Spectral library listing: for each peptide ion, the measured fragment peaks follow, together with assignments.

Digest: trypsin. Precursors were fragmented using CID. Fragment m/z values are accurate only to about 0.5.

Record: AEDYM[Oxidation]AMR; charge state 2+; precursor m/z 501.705
<pre>
155.08 , 3
173.15 , 7 (a2)
175.18 , 6 (y1)
201.05 , 17 (b2)
202.22 , 1
230.13 , 1
306.26 , 7 (y2)
310.18 , 1
316.15 , 9 (b3)
328.29 , 1
377.20 , 13 (y3)
378.29 , 1 (y3 iso1)
401.54 , 8
422.73 , 2
443.94 , 8
444.73 , 2
449.25 , 1
451.11 , 3
454.30 , 1
457.24 , 3
460.65 , 1
465.09 , 1
466.29 , 4 (y7(2+))
469.71 , 5
470.43 , 2
479.11 , 5 (b4)
482.14 , 3
483.67 , 19
484.38 , 8
492.58 , 40 (precursor-H2O(2+))
493.40 , 12
520.30 , 5
521.37 , 2
524.24 , 14 (y4)
525.23 , 2 (y4 iso1)
608.08 , 1
626.18 , 7 (b5)
627.23 , 1 (b5 iso1)
657.33 , 4
658.37 , 2
687.31 , 16 (y5)
688.37 , 3 (y5 iso1)
692.40 , 1
697.10 , 7 (b6)
698.22 , 2 (b6 iso1)
716.33 , 3
717.32 , 1
772.42 , 2
802.26 , 100 (y6)
803.35 , 20 (y6 iso1)
810.22 , 1
828.15 , 13 (b7)
829.29 , 4 (b7 iso1)
855.25 , 4
856.20 , 2
</pre>
Conf.: very strong

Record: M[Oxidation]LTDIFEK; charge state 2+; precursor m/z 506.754
<pre>
169.09 , 4
197.11 , 4
233.08 , 19 (a2)
243.98 , 1
258.18 , 1
261.09 , 22 (b2)
262.06 , 2
276.13 , 3 (y2)
362.12 , 3 (b3)
375.23 , 2
376.74 , 31 (y6(2+))
423.22 , 11 (y3)
430.37 , 1
447.34 , 1
450.31 , 1
451.91 , 4
453.13 , 2
456.35 , 1
459.30 , 4 (b4-H2O)
461.26 , 1
465.59 , 9
466.26 , 2
473.65 , 2
474.86 , 75
475.93 , 1
477.20 , 4 (b4)
478.21 , 2
479.14 , 2
480.17 , 1
481.25 , 4
485.09 , 3
486.41 , 2
487.27 , 1
488.41 , 5
489.36 , 8
490.46 , 3
493.85 , 2
494.90 , 2
496.59 , 3
497.88 , 100 (precursor-H2O(2+))
498.81 , 3
536.35 , 5 (y4)
565.41 , 2
572.47 , 1
573.57 , 1
583.35 , 1
590.32 , 3 (b5)
628.05 , 3
638.45 , 2
651.38 , 14 (y5)
652.36 , 3 (y5 iso1)
654.42 , 1
655.48 , 1
678.47 , 2
734.38 , 11 (y6-H2O)
735.39 , 3
737.44 , 1
752.43 , 85 (y6)
753.42 , 13 (y6 iso1)
777.62 , 2
848.64 , 1
865.51 , 5 (y7)
866.45 , 4 (b7)
875.49 , 2
</pre>
Conf.: very strong

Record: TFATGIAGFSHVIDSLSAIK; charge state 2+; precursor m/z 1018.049
<pre>
418.21 , 6 (y4)
573.34 , 11 (b6-H2O)
591.42 , 4 (b6)
618.36 , 86 (y6)
619.44 , 19 (y6 iso1)
626.42 , 5
644.30 , 9 (b7-H2O)
701.40 , 7 (b8-H2O)
722.93 , 5 (y14(2+))
733.39 , 12 (y7)
752.97 , 5 (b15(2+))
779.59 , 4 (y15(2+))
800.71 , 5
808.20 , 13 (y16(2+))
844.19 , 8
846.42 , 17 (y8)
847.45 , 4 (y8 iso1)
848.35 , 11 (b9-H2O)
849.54 , 5 (b9-H2O iso1)
858.77 , 29 (y17(2+))
866.21 , 6 (b9)
870.19 , 7
879.52 , 10 (b18-H2O(2+))
888.50 , 5 (b18(2+))
894.32 , 28 (y18(2+))
927.31 , 4
935.40 , 5 (b10-H2O)
936.36 , 7
945.00 , 6 (b19(2+))
945.63 , 12 (y9)
946.50 , 4 (y9 iso1)
996.21 , 9
1000.35 , 9
1009.28 , 67 (precursor-H2O(2+))
1010.07 , 12
1072.51 , 5 (b11-H2O)
1082.62 , 26 (y10)
1083.75 , 10 (y10 iso1)
1090.52 , 8 (b11)
1169.57 , 35 (y11)
1170.57 , 18 (y11 iso1)
1189.51 , 17 (b12)
1190.55 , 12 (b12 iso1)
1302.64 , 15 (b13)
1303.63 , 8 (b13 iso1)
1316.54 , 11 (y12)
1317.57 , 9 (y12 iso1)
1373.60 , 44 (y13)
1374.58 , 28 (y13 iso1)
1375.81 , 6
1417.62 , 100 (b14)
1418.63 , 58 (b14 iso1)
1419.70 , 11
1444.65 , 46 (y14)
1445.62 , 25 (y14 iso1)
1446.63 , 6
1557.71 , 4 (y15)
1599.58 , 5 (b16-H2O)
1614.78 , 7 (y16)
1617.77 , 7 (b16)
1618.78 , 6 (b16 iso1)
1775.77 , 5 (b18)
1776.68 , 5 (b18 iso1)
1888.85 , 4 (b19)
</pre>
Conf.: very strong

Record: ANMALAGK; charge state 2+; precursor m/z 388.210
<pre>
129.12 , 10 (y1-H2O)
130.00 , 3
141.07 , 2
147.16 , 6 (y1)
158.11 , 2
169.10 , 11 (b2-NH3)
173.13 , 2
175.10 , 3
186.06 , 42 (b2)
187.07 , 2
201.19 , 2
204.11 , 31 (y2)
241.17 , 2
242.22 , 4
257.16 , 3 (y3-H2O)
258.89 , 4
260.15 , 3
272.13 , 3
275.12 , 28 (y3)
295.81 , 3
299.30 , 2
300.15 , 2 (b3-NH3)
304.27 , 3
312.03 , 2
317.10 , 17 (b3)
318.01 , 2
329.21 , 3
342.15 , 5
343.16 , 4
344.13 , 3
346.04 , 2
351.00 , 2
352.40 , 8
353.35 , 15
355.55 , 2
356.55 , 2
357.62 , 2
359.17 , 2
360.11 , 4 (a4)
362.18 , 2
365.60 , 2
366.28 , 2
370.42 , 48
371.18 , 24
372.67 , 2
373.46 , 2
375.82 , 3
379.07 , 100 (precursor-H2O(2+))
379.82 , 31
380.88 , 2
382.00 , 8
459.37 , 34 (y5)
464.11 , 3
483.47 , 2
484.23 , 9 (b5-NH3)
501.11 , 6
546.66 , 2
555.25 , 8 (b6-NH3)
572.15 , 5
575.34 , 3
590.28 , 60 (y6)
591.39 , 3 (y6 iso1)
628.64 , 2
704.39 , 3 (y7)
</pre>
Conf.: very strong